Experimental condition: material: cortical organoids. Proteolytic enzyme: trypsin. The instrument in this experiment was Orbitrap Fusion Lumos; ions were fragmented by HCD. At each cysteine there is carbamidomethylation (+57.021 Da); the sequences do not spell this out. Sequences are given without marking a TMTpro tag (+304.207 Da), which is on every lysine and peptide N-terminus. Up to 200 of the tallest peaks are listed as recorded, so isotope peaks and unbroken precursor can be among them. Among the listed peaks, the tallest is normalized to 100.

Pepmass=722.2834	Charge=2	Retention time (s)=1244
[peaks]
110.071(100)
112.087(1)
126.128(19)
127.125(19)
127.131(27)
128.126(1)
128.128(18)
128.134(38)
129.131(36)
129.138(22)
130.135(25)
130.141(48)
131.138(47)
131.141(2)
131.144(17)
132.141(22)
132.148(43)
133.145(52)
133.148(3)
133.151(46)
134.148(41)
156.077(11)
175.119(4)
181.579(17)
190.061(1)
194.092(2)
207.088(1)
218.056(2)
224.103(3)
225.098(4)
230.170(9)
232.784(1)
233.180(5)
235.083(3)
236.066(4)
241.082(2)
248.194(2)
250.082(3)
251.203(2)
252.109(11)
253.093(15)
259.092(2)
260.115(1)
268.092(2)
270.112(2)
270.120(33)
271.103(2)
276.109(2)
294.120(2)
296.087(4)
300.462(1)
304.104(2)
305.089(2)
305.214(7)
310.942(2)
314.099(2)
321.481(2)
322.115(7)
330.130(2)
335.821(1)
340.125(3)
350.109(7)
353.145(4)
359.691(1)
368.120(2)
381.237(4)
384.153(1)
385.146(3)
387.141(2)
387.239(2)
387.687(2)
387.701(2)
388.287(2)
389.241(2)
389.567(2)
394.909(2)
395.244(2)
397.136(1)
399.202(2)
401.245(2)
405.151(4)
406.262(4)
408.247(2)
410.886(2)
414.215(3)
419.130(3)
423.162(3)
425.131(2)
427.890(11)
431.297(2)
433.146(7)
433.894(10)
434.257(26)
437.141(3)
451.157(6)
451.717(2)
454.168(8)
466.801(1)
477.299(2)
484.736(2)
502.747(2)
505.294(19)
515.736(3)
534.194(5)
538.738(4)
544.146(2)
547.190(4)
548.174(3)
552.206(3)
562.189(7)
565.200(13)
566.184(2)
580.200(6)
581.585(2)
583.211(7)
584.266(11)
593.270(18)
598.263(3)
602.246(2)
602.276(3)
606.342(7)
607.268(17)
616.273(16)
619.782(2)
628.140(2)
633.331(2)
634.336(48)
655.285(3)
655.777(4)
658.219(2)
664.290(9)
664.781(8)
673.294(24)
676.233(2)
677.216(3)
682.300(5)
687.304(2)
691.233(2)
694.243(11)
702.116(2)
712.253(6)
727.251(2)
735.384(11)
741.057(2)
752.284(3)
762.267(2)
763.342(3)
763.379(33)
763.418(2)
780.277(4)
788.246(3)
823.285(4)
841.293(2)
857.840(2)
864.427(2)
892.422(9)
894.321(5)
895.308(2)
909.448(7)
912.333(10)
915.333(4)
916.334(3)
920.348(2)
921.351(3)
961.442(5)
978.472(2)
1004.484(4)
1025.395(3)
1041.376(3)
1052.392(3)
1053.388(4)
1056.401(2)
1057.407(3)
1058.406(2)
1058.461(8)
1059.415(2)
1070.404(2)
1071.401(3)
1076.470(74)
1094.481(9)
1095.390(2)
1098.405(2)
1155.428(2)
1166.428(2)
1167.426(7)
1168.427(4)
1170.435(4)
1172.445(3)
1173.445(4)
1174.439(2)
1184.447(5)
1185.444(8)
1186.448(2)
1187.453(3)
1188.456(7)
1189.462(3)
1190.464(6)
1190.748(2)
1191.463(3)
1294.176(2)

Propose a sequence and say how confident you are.
1. EAEEES[Phospho]DHN - 0.99

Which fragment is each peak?
y2 = 270.120, y3 = 385.146, b1 = 434.257, b2 = 505.294, b3 = 634.336, b4 = 763.379, b5 = 892.422, y2-H2O = 252.109, y2-NH3 = 253.093, y3-NH3 = 368.120, y4-H3PO4 = 454.168, y5-H3PO4 = 583.211, y6-H3PO4 = 712.253, y7-H3PO4 = 841.293, y8-H3PO4 = 912.333, b6-H3PO4 = 961.442, b7-H3PO4 = 1076.470, b8-H3PO4^2 = 607.268, a1 = 406.262, a2 = 477.299, a3 = 606.342, a4 = 735.384, a5 = 864.427, precursor-H3PO4^2 = 673.294, EE-H2O internal = 241.082, EE internal = 259.092, AEE internal = 330.130, imm. H = 110.071, tag ion = 305.214, reporter = 126.128, reporter = 127.125, reporter = 127.131, reporter = 128.126, reporter = 128.128, reporter = 128.134, reporter = 129.131, reporter = 129.138, reporter = 130.135, reporter = 130.141, reporter = 131.138, reporter = 131.141, reporter = 131.144, reporter = 132.141, reporter = 132.148, reporter = 133.145, reporter = 133.148, reporter = 133.151, reporter = 134.148

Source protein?
Eukaryotic translation initiation factor 4 gamma 1 (EIF4G1, Q04637), residues 1591 to 1599.

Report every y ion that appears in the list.
y2 and y3.

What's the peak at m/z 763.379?
m/z 763.379 = b4; the first 4 residues (EAEE), charge 1+.

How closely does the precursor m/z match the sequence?
We calculate m/z 722.2834, so the error is -0.1 ppm.